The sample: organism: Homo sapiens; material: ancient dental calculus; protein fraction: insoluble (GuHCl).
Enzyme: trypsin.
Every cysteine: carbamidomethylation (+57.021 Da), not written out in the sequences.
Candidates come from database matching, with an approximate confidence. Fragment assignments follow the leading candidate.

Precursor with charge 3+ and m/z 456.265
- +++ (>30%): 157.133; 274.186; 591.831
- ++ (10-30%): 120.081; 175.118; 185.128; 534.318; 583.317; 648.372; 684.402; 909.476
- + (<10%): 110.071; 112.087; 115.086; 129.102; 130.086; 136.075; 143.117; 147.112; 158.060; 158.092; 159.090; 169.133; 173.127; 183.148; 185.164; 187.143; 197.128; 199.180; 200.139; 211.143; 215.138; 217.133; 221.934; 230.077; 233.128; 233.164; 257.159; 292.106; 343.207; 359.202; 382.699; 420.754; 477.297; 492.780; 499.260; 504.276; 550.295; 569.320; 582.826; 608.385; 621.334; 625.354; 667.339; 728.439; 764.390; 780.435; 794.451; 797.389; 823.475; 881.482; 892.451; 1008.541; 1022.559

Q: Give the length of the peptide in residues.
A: Residue count: 12.

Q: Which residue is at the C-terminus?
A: R, that is, arginine.

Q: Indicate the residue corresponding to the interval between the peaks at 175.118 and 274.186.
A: Delta = 99.068; match: valine (V) (residue mass 99.068).

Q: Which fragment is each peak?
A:
y1 +R 175.118
y2 +V 274.186
y6 684.402
y7^2 +R 420.754
y8^2 +I 477.297
y9^2 +N 534.318
y10^2 +D 591.831
y11^2 +L 648.372
b2 +AL 185.128
b7 780.435
y1-NH3 158.092
y2-NH3 257.159
y7-NH3 823.475
y10-H2O^2 582.826
y10-NH3^2 583.317
a2 157.133
DN internal 230.077
DNIR internal 499.260
Imm-R-NH3 112.087

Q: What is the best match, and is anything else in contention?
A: ALDNIRPALEVR
Certainty: 0.99

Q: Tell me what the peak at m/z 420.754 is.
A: Assignment for m/z 420.754: y7^2, i.e. the last 7 residues (RPALEVR), charge 2+.

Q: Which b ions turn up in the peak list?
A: b2 and b7.

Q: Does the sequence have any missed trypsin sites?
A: Zero.